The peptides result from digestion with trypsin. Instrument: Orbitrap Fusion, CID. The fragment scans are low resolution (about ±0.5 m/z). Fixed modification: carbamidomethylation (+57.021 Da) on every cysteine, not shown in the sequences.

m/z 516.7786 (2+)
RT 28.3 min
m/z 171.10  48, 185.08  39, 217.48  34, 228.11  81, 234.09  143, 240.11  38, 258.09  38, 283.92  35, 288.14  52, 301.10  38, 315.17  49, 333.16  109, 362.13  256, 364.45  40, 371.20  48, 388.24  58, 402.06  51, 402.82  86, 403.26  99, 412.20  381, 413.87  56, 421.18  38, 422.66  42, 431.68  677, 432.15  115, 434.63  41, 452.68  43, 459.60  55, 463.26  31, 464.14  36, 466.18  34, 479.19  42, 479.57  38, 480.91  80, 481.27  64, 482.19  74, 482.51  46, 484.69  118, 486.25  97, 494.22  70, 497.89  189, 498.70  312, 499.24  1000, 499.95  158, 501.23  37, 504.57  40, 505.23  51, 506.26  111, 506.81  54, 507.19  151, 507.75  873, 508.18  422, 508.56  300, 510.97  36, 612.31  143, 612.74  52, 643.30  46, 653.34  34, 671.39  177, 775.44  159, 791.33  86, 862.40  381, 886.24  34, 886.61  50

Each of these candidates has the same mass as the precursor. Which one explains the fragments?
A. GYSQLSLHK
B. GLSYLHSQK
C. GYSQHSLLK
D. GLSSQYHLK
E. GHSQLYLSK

Best fit: B

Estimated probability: 99%
Assignments: 171.10 is b(2); 240.11 is b(3)-H2O; 362.13 is y(3); 388.24 is y(6)^2; 403.26 is b(4)-H2O; 421.18 is b(4); 431.68 is y(7)^2; 481.27 is y(4)-H2O; 482.19 is y(4)-NH3; 499.24 is y(4); 506.26 is a(5); 507.75 is p-H2O^2; 612.31 is y(5); 643.30 is a(6); 653.34 is b(6)-H2O; 671.39 is b(6); 775.44 is y(6); 862.40 is y(7)